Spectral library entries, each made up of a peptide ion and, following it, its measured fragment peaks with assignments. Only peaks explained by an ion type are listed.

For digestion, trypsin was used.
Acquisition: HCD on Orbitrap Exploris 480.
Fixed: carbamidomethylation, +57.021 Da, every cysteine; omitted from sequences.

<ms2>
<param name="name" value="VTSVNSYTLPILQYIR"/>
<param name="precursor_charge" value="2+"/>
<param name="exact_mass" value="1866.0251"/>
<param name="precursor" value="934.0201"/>
<mz_values>902.544 1116.675 1480.812 1279.738 1366.771 1015.628 270.145 201.123 369.212 175.119 301.150 159.112 579.325 692.409 136.075 451.265 1463.789 288.155 202.082 183.112 173.128 187.107 359.228 1666.910 588.300 501.266 365.144 1579.886 885.518 402.199 283.139 214.118 388.183 1462.804 347.134 288.202 387.223 805.491 834.393 947.481 1348.766</mz_values>
<intensity_values>100 78 41 36 36 35 34 11 10 10 9 8 8 8 7 7 7 7 6 6 6 6 5 5 4 4 4 4 4 4 3 3 3 3 3 3 3 3 2 2 2</intensity_values>
<assignment>"y7" "y9" "y12" "y10" "y11" "y8" "b3-H2O" "b2" "b4-H2O" "y1" "int(SVN)" "int(SV-CO)" "y4" "y5" "immonium Y" "y3" "y12-NH3" "b3" "int(NS)" "b2-H2O" "a2" "int(SV)" "a4" "y14" "b6" "b5" "int(NSY)" "y13" "y7-NH3" "int(TSVN)" "int(SVN-H2O)" "int(VN)" "int(SVNS)" "y12-H2O" "int(NSY-H2O)" "y2" "b4" "y6" "b8-H2O" "b9-H2O" "y11-H2O"</assignment>
</ms2>
Match confidence: very high, 99%

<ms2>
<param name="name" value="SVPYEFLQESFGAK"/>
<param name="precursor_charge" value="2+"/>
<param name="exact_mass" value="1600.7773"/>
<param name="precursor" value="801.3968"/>
<mz_values>1155.565 233.128 120.081 136.076 1026.524 159.113 708.345 390.166 261.124 129.102 1318.637 766.373 879.459 1415.683 147.113 537.235 638.314 187.107 200.139 201.124 275.172 509.273 422.241 284.159</mz_values>
<intensity_values>100 99 87 75 71 67 61 57 56 49 49 49 37 37 36 32 24 21 21 19 15 15 14 12</intensity_values>
<assignment>"y10" "int(PY-CO)" "immonium F" "immonium Y" "y9" "a2" "y12++" "int(PYE)" "int(PY)" "y1-H2O" "y11" "y7" "y8" "y12" "y1" "int(PYEF)" "y6" "b2" "y2-H2O" "y2-NH3" "y3" "y5" "y4" "b3"</assignment>
</ms2>
Match confidence: very high, 99%

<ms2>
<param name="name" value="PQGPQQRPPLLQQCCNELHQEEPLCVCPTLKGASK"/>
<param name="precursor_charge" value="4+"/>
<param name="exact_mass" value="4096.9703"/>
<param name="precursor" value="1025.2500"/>
<mz_values>226.118 801.481 1291.632 1021.244 1021.493 1430.745 890.081 961.511 1334.622 1020.994 283.139 715.876 198.123 362.202 1220.605 1060.581 960.460 133.043 847.065 977.477 1141.544 1013.474 606.844 490.297 922.432 129.102 792.410 481.258 110.071 670.874 804.053 1073.021 1439.691 1272.619 1559.787 1688.845 1020.742 550.302 1315.589 960.118 761.365 1046.490</mz_values>
<intensity_values>100 81 80 77 61 55 53 50 44 36 34 32 32 32 26 24 23 22 21 17 17 16 16 16 16 16 16 15 15 14 14 14 13 13 13 12 11 11 11 10 10 9</intensity_values>
<assignment>"b2" "y8" "y33+++" "prec-NH3++++ isotope" "prec-NH3++++ 2nd isotope" "y13" "b22+++" "y9" "b22++" "prec-NH3++++" "b3" "y13++" "a2" "y4" "y11" "y10" "b24+++ isotope" "immonium C(cam)" "b21+++" "y17++" "b19++" "b25+++" "b11++" "y5" "b23+++" "y1-H2O" "b7" "y9++" "immonium H" "b12++" "b20+++" "b18++" "b24++" "y32+++" "y14" "y15" "prec-H2O++++" "b10++" "y22++" "b24+++" "b19+++" "b26+++"</assignment>
</ms2>
Match confidence: very high, 99%